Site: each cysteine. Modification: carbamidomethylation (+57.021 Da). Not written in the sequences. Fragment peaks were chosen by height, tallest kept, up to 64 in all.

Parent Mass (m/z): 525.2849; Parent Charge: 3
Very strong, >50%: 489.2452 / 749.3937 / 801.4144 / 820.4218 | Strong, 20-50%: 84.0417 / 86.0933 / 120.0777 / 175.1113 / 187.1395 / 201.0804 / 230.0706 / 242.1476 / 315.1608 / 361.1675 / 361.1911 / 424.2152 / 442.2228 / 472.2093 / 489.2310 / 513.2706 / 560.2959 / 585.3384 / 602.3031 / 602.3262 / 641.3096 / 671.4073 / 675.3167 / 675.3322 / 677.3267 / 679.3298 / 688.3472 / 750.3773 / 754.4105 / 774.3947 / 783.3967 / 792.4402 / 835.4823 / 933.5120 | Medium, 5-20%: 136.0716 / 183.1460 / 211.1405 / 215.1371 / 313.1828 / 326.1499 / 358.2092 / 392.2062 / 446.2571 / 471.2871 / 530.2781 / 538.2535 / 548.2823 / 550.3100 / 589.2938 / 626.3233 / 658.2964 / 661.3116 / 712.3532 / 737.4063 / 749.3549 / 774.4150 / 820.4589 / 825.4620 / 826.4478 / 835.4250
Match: AELQAQIAFLQGER
Est. probability: 99%
PTMs: none
Formula: C69H112N20O22
Share of listed intensity explained: 25%
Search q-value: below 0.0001
Species: Homo sapiens
Observed mass: 1572.833 Da
Identified fragments: 424.2152 -> b4-H2O, 442.2228 -> b4, 472.2093 -> y4-NH3, 489.2452 -> y4, 513.2706 -> b5, 602.3262 -> y5, 749.3937 -> y6, 754.4105 -> b7, 820.4218 -> y7, 825.4620 -> b8, 933.5120 -> y8

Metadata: Derived from Homo sapiens. The digestion used trypsin. Instrument used: TripleTOF 5600.